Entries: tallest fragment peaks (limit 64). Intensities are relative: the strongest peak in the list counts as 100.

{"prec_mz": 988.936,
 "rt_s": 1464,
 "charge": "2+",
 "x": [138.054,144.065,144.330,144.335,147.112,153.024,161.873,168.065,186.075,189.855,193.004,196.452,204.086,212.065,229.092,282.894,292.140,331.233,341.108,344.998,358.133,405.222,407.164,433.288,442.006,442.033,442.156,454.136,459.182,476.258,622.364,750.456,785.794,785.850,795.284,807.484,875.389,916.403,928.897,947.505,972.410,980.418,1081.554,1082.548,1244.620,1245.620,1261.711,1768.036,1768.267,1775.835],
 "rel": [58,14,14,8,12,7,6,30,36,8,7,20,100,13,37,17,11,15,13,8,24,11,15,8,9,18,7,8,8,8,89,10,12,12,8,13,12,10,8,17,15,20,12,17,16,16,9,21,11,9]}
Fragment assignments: y1 147.112 | b2-NH3 212.065 | b2 229.092 | internal PGH 292.140 | y3 331.233 | b3-NH3 341.108 | b3 358.133 | internal PGHL 405.222 | b4-NH3 442.156 | b4 459.182 | internal PGHLA 476.258 | y6 622.364 | y7 750.456 | y8 807.484 | parent-NH3(2+) 980.418 | y10 1081.554 | y11 1244.620 | y11 13C 1245.620
Top candidate: NNETNC(+57.02)YNC(+57.02)GKPGHLAK 99%
Elemental formula: C80H125N27O28S2
Calculated monoisotopic mass: 1975.8629 Da
Bonds covered: 10 of 16
Species: Sparus aurata
Precursor neutral mass: 1975.857 Da
Residues the ladder does not order: N5-C6, N8-C9, P12-H14, L15-A16

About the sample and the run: Sampled organism(s): Sparus aurata. Sample details: material: skin mucus; treatment: hypoxia. Enzyme: trypsin. The data come from Q Exactive.